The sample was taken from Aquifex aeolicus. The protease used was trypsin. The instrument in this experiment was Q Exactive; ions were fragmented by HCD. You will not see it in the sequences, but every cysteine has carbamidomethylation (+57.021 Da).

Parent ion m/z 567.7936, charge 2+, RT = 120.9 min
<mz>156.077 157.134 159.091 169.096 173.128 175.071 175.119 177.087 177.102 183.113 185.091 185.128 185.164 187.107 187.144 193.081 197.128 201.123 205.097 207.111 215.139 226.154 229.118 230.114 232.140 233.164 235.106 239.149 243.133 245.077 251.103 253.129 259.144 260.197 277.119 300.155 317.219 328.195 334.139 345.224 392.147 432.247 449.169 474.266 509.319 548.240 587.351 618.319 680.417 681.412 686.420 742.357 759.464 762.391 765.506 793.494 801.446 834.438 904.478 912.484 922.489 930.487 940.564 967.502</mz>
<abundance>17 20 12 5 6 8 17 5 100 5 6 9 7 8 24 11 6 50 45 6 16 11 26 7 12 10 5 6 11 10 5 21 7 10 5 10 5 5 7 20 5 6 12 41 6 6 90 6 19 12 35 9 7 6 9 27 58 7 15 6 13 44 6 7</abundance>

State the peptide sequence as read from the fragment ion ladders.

Precursor m/z 567.7936 at 2+ works out to 1133.573 Da neutral mass.

In the y series, reading runs from the C-terminus and begins at water plus a proton (19.018):
y1 175.119: +156.101 = R
y2 232.140: +57.021 = G
y3 345.224: +113.084 = L/I
y4 474.266: +129.042 = E
y5 587.351: +113.085 = L/I
y6 686.420: +99.069 = V
y7 801.446: +115.026 = D
y8 930.487: +129.041 = E
Remainder from the last y ion to MH+: 204.09 = a gap that may be F + G (this step gives no order)

b ions in order from the N-terminus, measured from a proton (1.007):
b2 205.097: +204.090 = a gap that may be F + G (this step gives no order)
b3 334.139: +129.042 = E
b4 449.169: +115.030 = D
b5 548.240: +99.071 = V

Combined: (204.090 Da)EDVLELGR. These steps give only the mass of each gap. Leu and Ile weigh the same, so both are written L.

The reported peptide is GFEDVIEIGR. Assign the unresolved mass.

- GF: calculated 204.090, observed 204.090
Peptide mass: 1133.572 Da (calculated).

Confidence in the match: almost certain, 99%
Peak labels: a_2 (177.102), y_5 (587.351), y_7 (801.446), b_2 (205.097), y_8 (930.487), y_4 (474.266), y_6 (686.420), y_3 (345.224), y_1 (175.119), int IE-CO (215.139), b_4 (449.169), y_2 (232.140), int IE (243.133), int ED (245.077), int EIG (300.155), b_3 (334.139), b_5 (548.240), y_8-H2O (912.484), int FED (392.147), int FE (277.119), y_3-NH3 (328.195)